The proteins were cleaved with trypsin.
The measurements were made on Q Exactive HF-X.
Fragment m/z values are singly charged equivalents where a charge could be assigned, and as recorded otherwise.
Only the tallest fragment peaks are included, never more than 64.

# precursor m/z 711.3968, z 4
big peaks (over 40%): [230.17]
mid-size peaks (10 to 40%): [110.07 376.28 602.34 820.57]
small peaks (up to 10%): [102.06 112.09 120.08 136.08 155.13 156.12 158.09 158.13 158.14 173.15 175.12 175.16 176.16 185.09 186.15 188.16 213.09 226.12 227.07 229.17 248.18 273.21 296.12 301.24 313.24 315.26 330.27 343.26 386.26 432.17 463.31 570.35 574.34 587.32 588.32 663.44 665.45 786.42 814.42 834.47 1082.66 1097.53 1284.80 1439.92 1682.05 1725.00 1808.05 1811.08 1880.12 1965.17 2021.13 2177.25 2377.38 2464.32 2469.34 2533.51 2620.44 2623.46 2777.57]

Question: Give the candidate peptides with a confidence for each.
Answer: (+42.01)-SDK(+229.16)PDM(+15.99)AEIEK(+229.16)FDK(+229.16)SK(+229.16) [0.99]

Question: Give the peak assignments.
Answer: a(1) at 102.06, imm. F at 120.08, b(2)-H2O at 227.07, intact tag at 230.17, y(1) at 376.28, y(2) at 463.31, internal DK(+229.16)P at 570.35, a(3) at 574.34, b(3) at 602.34, a(5) at 786.42, b(5) at 814.42, y(3) at 820.57, y(5) at 1082.66, b(8)-CH4SO at 1097.53, y(6) at 1439.92, y(8) at 1682.05, y(11)-CH4SO at 1965.17, y(13)-CH4SO at 2177.25

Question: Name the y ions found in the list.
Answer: y1, y2, y3, y5, y6 and y8.

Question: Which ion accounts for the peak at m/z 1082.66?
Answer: You are looking at y(5) at m/z 1082.66, which corresponds to the last 5 residues (FDKSK), charge 1+.